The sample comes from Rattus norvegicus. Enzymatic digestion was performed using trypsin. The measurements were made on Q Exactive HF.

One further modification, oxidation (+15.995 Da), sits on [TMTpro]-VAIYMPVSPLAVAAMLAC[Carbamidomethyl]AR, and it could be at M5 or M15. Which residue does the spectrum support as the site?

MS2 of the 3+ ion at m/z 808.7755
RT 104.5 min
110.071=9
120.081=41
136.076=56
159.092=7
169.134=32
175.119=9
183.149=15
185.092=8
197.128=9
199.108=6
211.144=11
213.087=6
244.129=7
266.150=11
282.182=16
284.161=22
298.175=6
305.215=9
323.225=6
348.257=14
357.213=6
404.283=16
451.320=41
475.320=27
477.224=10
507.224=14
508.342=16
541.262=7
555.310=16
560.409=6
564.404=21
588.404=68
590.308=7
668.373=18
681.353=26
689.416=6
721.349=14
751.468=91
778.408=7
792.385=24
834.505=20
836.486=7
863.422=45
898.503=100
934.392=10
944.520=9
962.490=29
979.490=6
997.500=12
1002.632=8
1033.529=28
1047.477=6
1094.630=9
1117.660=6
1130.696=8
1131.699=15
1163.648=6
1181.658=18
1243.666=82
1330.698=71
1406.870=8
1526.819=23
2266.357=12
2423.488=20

The modification must be on M5, not on M15, to fit b5 at 898.503, y12 at 1243.666 and y13 at 1330.698. It sits on M5: [TMTpro]-VAIYM[Oxidation]PVSPLAVAAMLAC[Carbamidomethyl]AR.

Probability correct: 0.99
Matched peaks: [(136.076, "imm(Y)"), (169.134, "PV-CO internal"), (175.119, "y1"), (183.149, "PL-CO internal"), (185.092, "SP internal"), (197.128, "PV internal"), (211.144, "PL internal"), (266.150, "PVS-H2O internal"), (282.182, "PLA internal"), (284.161, "PVS internal"), (298.175, "SPL internal"), (305.215, "tag ion"), (404.283, "b1"), (475.320, "b2"), (477.224, "y4"), (507.224, "YM[Oxidation]PV internal"), (560.409, "a3"), (588.404, "b3"), (590.308, "y5"), (721.349, "y6"), (751.468, "b4"), (792.385, "y7"), (834.505, "b5-CH4SO"), (863.422, "y8"), (898.503, "b5"), (962.490, "y9"), (1033.529, "y10"), (1094.630, "b7"), (1117.660, "b8-CH4SO"), (1163.648, "b8-H2O"), (1181.658, "b8"), (1243.666, "y12"), (1330.698, "y13"), (1526.819, "y15")]